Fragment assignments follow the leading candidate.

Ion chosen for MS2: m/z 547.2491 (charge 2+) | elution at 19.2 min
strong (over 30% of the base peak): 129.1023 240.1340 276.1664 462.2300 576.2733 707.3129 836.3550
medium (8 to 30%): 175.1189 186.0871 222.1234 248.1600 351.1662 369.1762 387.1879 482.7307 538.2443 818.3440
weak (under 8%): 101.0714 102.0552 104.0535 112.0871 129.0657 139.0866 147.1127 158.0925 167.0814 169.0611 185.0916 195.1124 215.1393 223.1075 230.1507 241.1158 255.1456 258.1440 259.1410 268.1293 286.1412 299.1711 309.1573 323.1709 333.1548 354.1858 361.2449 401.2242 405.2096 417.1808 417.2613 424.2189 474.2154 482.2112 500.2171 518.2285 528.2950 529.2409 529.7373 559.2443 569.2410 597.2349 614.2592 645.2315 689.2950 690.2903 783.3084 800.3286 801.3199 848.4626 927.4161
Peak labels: y1+ = 175.1189, y2+ = 276.1664, y3+ = 405.2096, y4+ = 462.2300, y5+ = 576.2733, y6+ = 707.3129, y7+ = 836.3550, y8++ = 482.7307, b2+ = 258.1440, b3+ = 387.1879, b4+ = 518.2285, b6+ = 689.2950, y1-NH3+ = 158.0925, y2-NH3+ = 259.1410, y4-NH3++ = 223.1075, y5-NH3+ = 559.2443, y6-NH3+ = 690.2903, y8-NH3++ = 474.2154, b2-H2O+ = 240.1340, b2-NH3+ = 241.1158, b3-H2O+ = 369.1762, b4-H2O+ = 500.2171, b5-H2O+ = 614.2592, b7-H2O+ = 800.3286, a1+ = 102.0552, a2+ = 230.1507, p-H2O++ = 538.2443, imm(M) = 104.0535, imm(R-NH3) = 112.0871
Proposed peptides:
1. EKEMNGETR 0.99
PTMs: none; Mass error: -3.0 ppm; Intensity explained: 68%; Bonds covered: 8 of 8; Protein match: Nucleolar RNA helicase 2 (DDX21, Q9NR30); Location: 136-144; Measured neutral mass: 1092.484 Da; Residues whose order the peaks leave open: none

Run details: Source species: Homo sapiens. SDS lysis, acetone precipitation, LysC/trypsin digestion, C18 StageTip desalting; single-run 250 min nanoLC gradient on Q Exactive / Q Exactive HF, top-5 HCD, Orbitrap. Experimental condition: material: cell line; strain: PEO4. Proteins were digested with trypsin. Fragmentation = HCD.